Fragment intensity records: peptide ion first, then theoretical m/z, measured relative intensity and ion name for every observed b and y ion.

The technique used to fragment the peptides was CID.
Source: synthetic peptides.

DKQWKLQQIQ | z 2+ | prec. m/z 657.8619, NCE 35
244.129=12 b2
260.160=15 y2
372.188=18 b3
379.232=1 y6²⁺
388.219=9 y3
400.227=1 b6²⁺
464.256=3 b7²⁺
472.272=1 y7²⁺
516.278=12 y4
528.285=14 b8²⁺
536.301=4 y8²⁺
558.267=44 b4
584.827=100 b9²⁺
600.348=56 y9²⁺
629.362=21 y5
686.362=26 b5
757.457=37 y6
799.446=33 b6
927.505=36 b7
943.536=54 y7
1055.563=39 b8
1071.595=33 y8
1168.647=43 b9
1199.690=1 y9

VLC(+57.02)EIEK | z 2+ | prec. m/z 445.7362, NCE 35
147.113=2 y1
213.160=21 b2
276.155=1 y2
339.660=2 y5²⁺
373.190=3 b3
389.239=1 y3
396.202=4 y6²⁺
502.233=1 b4
518.282=4 y4
615.317=1 b5
678.313=100 y5
744.360=5 b6
791.397=10 y6

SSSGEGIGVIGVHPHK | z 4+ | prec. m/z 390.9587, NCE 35
147.113=7 y1
173.433=4 y4³⁺
175.071=6 b2
191.116=1 y3²⁺
206.455=1 y5³⁺
225.463=1 y6³⁺
262.103=2 b3
263.157=4 y7³⁺
284.172=1 y2
309.180=20 y5²⁺
315.187=35 y9³⁺
319.125=2 b4
337.690=9 y6²⁺
352.882=4 y10³⁺
371.889=12 y11³⁺
381.224=2 y3
394.232=1 y7²⁺
414.903=3 y12³⁺
443.767=10 y8²⁺
448.167=6 b5
462.921=4 y14³⁺
472.241=100 b15³⁺
472.277=100 y9²⁺
491.932=4 y15³⁺
505.189=18 b6
518.283=1 y4
528.819=4 y10²⁺
557.330=7 y11²⁺
617.352=1 y5
618.273=6 b7
639.328=1 b14²⁺
650.362=1 y13²⁺
674.373=1 y6
675.294=3 b8
693.878=1 y14²⁺
737.394=1 y15²⁺
774.363=1 b9
787.457=1 y7
944.468=1 b11
1043.537=1 b12

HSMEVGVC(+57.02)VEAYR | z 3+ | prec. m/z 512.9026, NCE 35
175.119=5 y1
205.113=1 y3²⁺
225.098=1 b2
243.094=1 b4²⁺
269.635=3 y4²⁺
292.628=1 b5²⁺
319.169=16 y5²⁺
321.139=9 b6²⁺
338.182=19 y2
356.139=1 b3
370.673=73 b7²⁺
399.184=79 y6²⁺
409.219=30 y3
448.718=15 y7²⁺
450.689=75 b8²⁺
477.229=11 y8²⁺
485.181=7 b4
500.223=100 b9²⁺
526.763=3 y9²⁺
538.262=88 y4
564.744=31 b10²⁺
584.250=12 b5
591.285=1 y10²⁺
600.263=41 b11²⁺
637.330=62 y5
641.271=54 b6
681.794=11 b12²⁺
700.321=1 y12²⁺
740.340=56 b7
797.361=73 y6
896.429=1 y7
900.370=18 b8
953.451=1 y8
999.439=4 b9
1052.519=1 y9
1199.518=1 b11

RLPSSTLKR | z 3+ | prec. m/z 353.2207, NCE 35
152.111=1 y2²⁺
175.119=32 y1
184.126=9 b3²⁺
208.653=15 y3²⁺
227.642=10 b4²⁺
259.176=41 y4²⁺
270.192=60 b2
271.158=14 b5²⁺
303.214=100 y2
321.682=8 b6²⁺
367.245=13 b3
378.224=3 b7²⁺
394.735=18 y7²⁺
416.298=78 y3
442.272=11 b8²⁺
451.277=25 y8²⁺
454.277=47 b4
517.346=34 y4
541.309=29 b5
604.378=17 y5
642.357=18 b6
691.410=4 y6
755.441=5 b7
788.462=3 y7